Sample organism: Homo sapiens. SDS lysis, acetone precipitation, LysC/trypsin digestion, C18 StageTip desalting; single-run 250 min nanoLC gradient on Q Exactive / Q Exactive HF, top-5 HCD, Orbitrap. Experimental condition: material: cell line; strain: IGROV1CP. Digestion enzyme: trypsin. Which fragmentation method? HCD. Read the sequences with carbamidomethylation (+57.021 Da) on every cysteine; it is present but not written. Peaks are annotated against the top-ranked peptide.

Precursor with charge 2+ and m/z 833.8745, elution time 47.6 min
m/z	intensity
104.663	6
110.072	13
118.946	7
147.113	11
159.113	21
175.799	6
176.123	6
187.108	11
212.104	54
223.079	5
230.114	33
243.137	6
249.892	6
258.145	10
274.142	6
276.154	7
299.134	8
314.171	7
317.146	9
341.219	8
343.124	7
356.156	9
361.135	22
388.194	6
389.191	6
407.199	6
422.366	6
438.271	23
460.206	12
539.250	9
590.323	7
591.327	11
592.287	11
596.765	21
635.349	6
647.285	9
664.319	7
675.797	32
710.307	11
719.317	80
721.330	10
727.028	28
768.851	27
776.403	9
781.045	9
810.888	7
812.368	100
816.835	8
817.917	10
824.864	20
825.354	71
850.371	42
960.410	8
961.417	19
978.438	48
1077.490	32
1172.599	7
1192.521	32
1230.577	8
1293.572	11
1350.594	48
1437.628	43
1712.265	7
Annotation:
m/z 147.113: y1 +K
m/z 276.154: y2 +E
m/z 592.287: y4 +CR
m/z 721.330: y5 +E
m/z 850.371: y6 +E
m/z 978.438: y7 +Q
m/z 1077.490: y8 +V
m/z 539.250: y8^2
m/z 1192.521: y9 +D
m/z 596.765: y9^2
m/z 1293.572: y10 +T
m/z 647.285: y10^2
m/z 1350.594: y11 +G
m/z 675.797: y11^2
m/z 1437.628: y12 +S
m/z 719.317: y12^2
m/z 768.851: y13^2 +V
m/z 230.114: b2 +[Carbamyl]-SV
m/z 317.146: b3 +S
m/z 258.145: y2-H2O
m/z 960.410: y7-H2O
m/z 710.307: y12-H2O^2
m/z 212.104: b2-H2O
m/z 299.134: b3-H2O
m/z 356.156: b4-H2O
m/z 824.864: precursor-H2O^2
m/z 825.354: precursor-NH3^2
m/z 159.113: internal VS-CO
m/z 187.108: internal VS
m/z 361.135: internal SGTD
Proposed peptide: [Carbamyl]-SVSGTDVQEECREK
Conf.: secure
PTMs: carbamylation on the N-terminus
Molecular formula: C64H107N21O29S
Mass error: +4.8 ppm
Cleavages seen: 12 of 13
From protein: Nuclear autoantigenic sperm protein (NASP, P49321)
Taxon: Homo sapiens
Precursor neutral mass: 1665.734 Da
Order not fixed by the main ion series: C11-R12